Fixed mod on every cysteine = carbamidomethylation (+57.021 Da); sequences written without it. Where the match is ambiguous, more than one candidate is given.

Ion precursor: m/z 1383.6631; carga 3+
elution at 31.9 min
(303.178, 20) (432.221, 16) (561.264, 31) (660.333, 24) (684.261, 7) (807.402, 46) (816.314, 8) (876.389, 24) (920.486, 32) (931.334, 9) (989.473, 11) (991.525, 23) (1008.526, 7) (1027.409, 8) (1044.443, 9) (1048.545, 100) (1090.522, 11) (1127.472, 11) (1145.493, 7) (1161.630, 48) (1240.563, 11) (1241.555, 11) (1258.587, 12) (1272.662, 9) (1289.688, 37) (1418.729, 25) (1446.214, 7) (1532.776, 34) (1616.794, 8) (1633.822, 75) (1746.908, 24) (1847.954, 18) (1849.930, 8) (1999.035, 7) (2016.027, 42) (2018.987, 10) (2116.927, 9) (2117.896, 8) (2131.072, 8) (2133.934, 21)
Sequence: AGGGTNNEDDLTLGGKEQNFDPATITNEQLGALFVEEQR
Certainty: 0.99
Theoretical neutral mass: 4147.9570 Da
Mass error: +2.5 ppm
Explained intensity: 81%
Observed mass: 4147.967 Da
Residues the ladder does not order: A1-D9, L11-L13, G14-F20, P22-A23, Q38-R39
What each peak is:
mz,ion
303.178,y2 +QR
432.221,y3 +E
561.264,y4 +E
660.333,y5 +V
807.402,y6 +F
920.486,y7 +L
991.525,y8 +A
1048.545,y9 +G
1161.630,y10 +L
1289.688,y11 +Q
1418.729,y12 +E
1532.776,y13 +N
1633.822,y14 +T
1746.908,y15 +I
1847.954,y16 +T
1008.526,y18 2+ +PA
2131.072,y19 +D
1446.214,y26 2+
816.314,b9
931.334,b10 +D
2133.934,b21
1258.587,b25 2+
1272.662,y11-NH3
1616.794,y14-NH3
1999.035,y18-NH3
684.261,b8-NH3
1127.472,b12-H2O
2116.927,b21-NH3

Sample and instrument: The sample was digested using trypsin. Run on Q Exactive HF, fragmented with HCD.